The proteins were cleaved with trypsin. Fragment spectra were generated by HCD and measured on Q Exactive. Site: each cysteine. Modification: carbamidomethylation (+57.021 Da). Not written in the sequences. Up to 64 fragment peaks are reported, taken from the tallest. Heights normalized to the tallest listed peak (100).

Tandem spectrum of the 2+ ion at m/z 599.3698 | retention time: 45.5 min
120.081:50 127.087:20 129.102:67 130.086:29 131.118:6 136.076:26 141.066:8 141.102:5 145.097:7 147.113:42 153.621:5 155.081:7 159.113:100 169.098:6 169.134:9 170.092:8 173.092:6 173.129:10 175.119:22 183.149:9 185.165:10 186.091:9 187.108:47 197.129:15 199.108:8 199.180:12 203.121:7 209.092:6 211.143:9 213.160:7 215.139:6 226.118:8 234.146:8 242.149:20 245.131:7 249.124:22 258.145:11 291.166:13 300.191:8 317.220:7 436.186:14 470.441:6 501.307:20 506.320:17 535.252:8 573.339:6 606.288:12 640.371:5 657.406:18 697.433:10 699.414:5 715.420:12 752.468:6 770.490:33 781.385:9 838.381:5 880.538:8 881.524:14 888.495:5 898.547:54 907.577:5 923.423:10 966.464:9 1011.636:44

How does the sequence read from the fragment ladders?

The precursor's neutral mass is 1196.725 Da, given m/z 599.3698 and charge 2+.

Reading from the C-terminal end, the y series starts at water plus a proton (19.018):
y1 147.113: +128.095 = K
y2 234.146: +87.033 = S
y3 291.166: +57.020 = G
y5 501.307: +210.141 = a gap that could be L/I + P
y6 657.406: +156.099 = R
y7 770.490: +113.084 = L/I
y8 898.547: +128.057 = Q
y9 1011.636: +113.089 = L/I
Last y -> MH+ (whole peptide): 186.10 = a gap that could be W, or S + V

Beginning at a proton (1.007), read the b ions from the N-terminus:
b2 187.108: +186.101 = a gap that could be S + V
b3 300.191: +113.083 = L/I
b 697.433: +397.242 = a stretch that the mass alone does not identify
b 907.577: +210.144 = a gap that could be L/I + P
From the last b ion to the whole peptide (MH+, less water): 272.14 = a stretch that the mass alone does not identify

Combined: <186.101>LQLR<210.144>GSK. These steps give only the mass of each gap. L = Leu or Ile.

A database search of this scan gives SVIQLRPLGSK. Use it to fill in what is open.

186.101 Da is SV, whose residues add up to 186.100.
210.144 Da is PL, whose residues add up to 210.137.
Total: 1196.724 Da calculated, 1196.725 Da from the precursor.

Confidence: near certain, 99%
Assigned peaks: 147.113 = y1, 234.146 = y2, 291.166 = y3, 501.307 = y5, 657.406 = y6, 770.490 = y7, 898.547 = y8, 1011.636 = y9, 506.320 = y9²⁺, 187.108 = b2, 300.191 = b3, 697.433 = b6, 907.577 = b8, 129.102 = y1-H2O, 130.086 = y1-NH3, 242.149 = y5-H2O²⁺, 640.371 = y6-NH3, 752.468 = y7-H2O, 880.538 = y8-H2O, 881.524 = y8-NH3, 169.098 = b2-H2O, 159.113 = a2, 183.149 = int(PL-CO), 185.165 = int(VI-CO), 211.143 = int(PL), 213.160 = int(VI), 258.145 = int(LGS)